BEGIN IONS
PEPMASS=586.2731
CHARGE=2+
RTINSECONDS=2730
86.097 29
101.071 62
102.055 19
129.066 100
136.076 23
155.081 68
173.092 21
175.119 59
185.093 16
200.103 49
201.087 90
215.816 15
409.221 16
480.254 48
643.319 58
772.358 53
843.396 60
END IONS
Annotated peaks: 101.071: a_2, 102.055: imm. E, 129.066: b_2, 136.076: imm. Y, 173.092: int(AE-CO), 175.119: y_1, 200.103: b_3, 201.087: int(AE), 409.221: y_3, 480.254: y_4, 643.319: y_5, 772.358: y_6, 843.396: y_7
Best hit: GAAEAEYASFR
Posterior probability: 0.99
Other candidates: none close
Precursor mass error: +0.9 ppm | Backbone bonds with an ion: 8 of 10 | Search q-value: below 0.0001 | Neutral mass: 1170.532 Da | Order taken from the database: G1-A2, S9-F10

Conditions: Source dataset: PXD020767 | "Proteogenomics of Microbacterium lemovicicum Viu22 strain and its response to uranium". The sample comes from Microbacterium sp. LEw-1055. Experimental condition: strain: Viu22. The proteins underwent trypsin digestion. Acquisition was done on Q Exactive HF.